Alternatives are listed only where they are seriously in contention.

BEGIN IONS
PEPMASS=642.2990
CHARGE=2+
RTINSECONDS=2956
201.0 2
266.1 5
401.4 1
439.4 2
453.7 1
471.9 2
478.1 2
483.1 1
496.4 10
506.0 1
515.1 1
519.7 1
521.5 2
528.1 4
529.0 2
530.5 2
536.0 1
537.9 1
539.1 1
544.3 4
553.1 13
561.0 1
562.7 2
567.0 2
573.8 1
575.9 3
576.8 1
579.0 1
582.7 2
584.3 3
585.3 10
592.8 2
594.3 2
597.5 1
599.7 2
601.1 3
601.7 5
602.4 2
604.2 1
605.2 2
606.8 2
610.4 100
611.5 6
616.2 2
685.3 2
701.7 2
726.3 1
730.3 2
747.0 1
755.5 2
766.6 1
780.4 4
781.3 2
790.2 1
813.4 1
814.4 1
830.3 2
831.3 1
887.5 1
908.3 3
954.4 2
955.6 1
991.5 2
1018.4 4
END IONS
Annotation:
  201.0 a2
  266.1 y2
  528.1 y9^2
  553.1 b10^2
  567.0 y5
  585.3 y10^2
  780.4 y7
  781.3 y7 iso1
  830.3 b7
  831.3 b7 iso1
  908.3 y8
  1018.4 b9
Suggested sequence: DIM[+15.9949]KRGLGMSC[+57.0215]
Chance of being right: 99%
Calculated monoisotopic mass: 1282.5832 Da
Error: +0.2 ppm
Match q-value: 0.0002
Protein match: 6-phosphogluconate dehydrogenase, decarboxylating (SPBC660.16, P78812)
Stretches of unproven order: R5-G6, G8-M9

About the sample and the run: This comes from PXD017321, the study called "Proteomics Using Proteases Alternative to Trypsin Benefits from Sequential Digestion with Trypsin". Sampled organism(s): Schizosaccharomyces pombe OY26. The sample: strain: oy26; material: whole cell lysate; extract: in-gel digest with AspN. enzyme=Asp-N. Run on LTQ Orbitrap Elite, fragmented with CID. MS2 resolution: low (0.5 m/z tolerance).